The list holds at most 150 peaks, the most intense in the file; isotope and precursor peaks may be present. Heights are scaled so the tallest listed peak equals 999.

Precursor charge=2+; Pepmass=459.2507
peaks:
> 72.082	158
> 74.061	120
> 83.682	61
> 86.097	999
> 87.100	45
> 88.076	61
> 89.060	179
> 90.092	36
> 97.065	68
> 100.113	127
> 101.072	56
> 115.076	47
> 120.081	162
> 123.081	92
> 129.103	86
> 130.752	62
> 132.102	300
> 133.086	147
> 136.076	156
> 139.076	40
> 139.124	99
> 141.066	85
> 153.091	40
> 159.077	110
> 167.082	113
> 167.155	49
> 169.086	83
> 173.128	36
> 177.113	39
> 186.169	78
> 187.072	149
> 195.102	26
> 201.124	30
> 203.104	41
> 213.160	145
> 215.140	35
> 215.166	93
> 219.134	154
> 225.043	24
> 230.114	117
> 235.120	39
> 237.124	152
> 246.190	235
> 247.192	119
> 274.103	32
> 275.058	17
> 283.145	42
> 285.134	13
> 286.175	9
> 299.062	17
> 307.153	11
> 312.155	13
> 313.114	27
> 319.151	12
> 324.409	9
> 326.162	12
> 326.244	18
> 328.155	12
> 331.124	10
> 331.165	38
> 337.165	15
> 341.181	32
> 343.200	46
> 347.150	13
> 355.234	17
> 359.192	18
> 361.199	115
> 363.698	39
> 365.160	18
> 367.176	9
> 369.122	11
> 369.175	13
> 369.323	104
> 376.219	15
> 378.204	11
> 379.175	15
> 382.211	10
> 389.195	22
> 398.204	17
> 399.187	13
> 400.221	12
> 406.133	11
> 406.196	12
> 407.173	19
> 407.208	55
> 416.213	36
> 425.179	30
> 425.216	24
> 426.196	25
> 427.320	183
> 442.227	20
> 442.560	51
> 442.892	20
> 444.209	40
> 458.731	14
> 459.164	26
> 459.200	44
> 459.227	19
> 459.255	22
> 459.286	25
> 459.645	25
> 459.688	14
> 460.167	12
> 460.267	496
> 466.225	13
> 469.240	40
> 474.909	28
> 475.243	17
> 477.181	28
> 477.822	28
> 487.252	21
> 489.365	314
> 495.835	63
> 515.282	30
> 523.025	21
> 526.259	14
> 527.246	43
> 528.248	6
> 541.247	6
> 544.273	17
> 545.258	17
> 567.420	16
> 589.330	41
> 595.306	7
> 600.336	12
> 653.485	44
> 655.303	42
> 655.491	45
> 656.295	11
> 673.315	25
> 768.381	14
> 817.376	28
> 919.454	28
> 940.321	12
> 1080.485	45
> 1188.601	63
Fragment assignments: 74.061 (imm(T)), 86.097 (imm(L/I)), 87.100 (imm(L/I) 13C), 101.072 (imm(Q)), 132.102 (y(1)), 159.077 (a(2)), 187.072 (b(2)), 274.103 (b(3)), 313.114 (b(4)-H2O), 331.124 (b(4)), 343.200 (int LTQ), 355.234 (y(3)-H2O), 359.192 (int SGLT), 400.221 (int GLTQ), 416.213 (a(5)), 426.196 (b(5)-H2O), 444.209 (b(5)), 527.246 (b(6)-H2O), 528.248 (b(6)-H2O 13C), 545.258 (b(6)), 655.303 (b(7)-H2O), 656.295 (b(7)-NH3), 673.315 (b(7))
Best candidate: GESGLTQLL - 99%
Modifications: none
Mass error: +0.3 ppm
Explained intensity: 26%
Cleavages seen: 7 of 8
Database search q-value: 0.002

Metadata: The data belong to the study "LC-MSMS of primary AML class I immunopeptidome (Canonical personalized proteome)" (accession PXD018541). Biological source: Homo sapiens. The study sought tumor-specific antigens for an anti-leukemia vaccine by deep profiling of MHC class I-presented peptides from primary acute myeloid leukemia samples of 19 patients. Immunopeptidomes were searched against personalized canonical proteomes derived from each patient's RNA sequencing. One patient sample was expanded as a xenograft tumor in immunodeficient mice. Experimental condition: material: xenograft tumor from NSG mouse; clinical group: acute myeloid leukemia; extract: MHC class I peptides. The peptides were analyzed without enzymatic digestion. The experiment used Q Exactive HF as its mass spectrometer.